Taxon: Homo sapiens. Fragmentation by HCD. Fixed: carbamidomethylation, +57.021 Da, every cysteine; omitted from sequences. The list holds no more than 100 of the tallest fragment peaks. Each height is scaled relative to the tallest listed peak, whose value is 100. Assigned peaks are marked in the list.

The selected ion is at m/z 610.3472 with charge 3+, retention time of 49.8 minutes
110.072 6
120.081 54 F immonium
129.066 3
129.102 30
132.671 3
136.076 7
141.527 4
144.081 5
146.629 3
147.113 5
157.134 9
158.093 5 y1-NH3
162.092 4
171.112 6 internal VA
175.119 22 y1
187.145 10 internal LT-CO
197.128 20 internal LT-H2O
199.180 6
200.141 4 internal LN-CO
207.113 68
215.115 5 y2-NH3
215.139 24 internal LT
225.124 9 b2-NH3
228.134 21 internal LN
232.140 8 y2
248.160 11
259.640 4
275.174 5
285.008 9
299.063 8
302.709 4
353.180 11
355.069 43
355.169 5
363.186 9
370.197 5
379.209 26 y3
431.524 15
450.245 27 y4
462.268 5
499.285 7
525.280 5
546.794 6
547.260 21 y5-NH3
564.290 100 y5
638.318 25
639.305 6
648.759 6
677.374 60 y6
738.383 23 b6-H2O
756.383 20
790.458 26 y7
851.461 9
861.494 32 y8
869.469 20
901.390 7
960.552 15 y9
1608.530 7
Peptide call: QLTRQEIVALLNAFGR, highly likely, 90%
PTMs: none; Elemental formula: C81H137N25O23; Bond coverage: 9 of 15; Protein: ERO1-like protein beta (ERO1B, Q86YB8); Observed mass: 1828.020 Da; Order not shown by the fragments: Q1-I7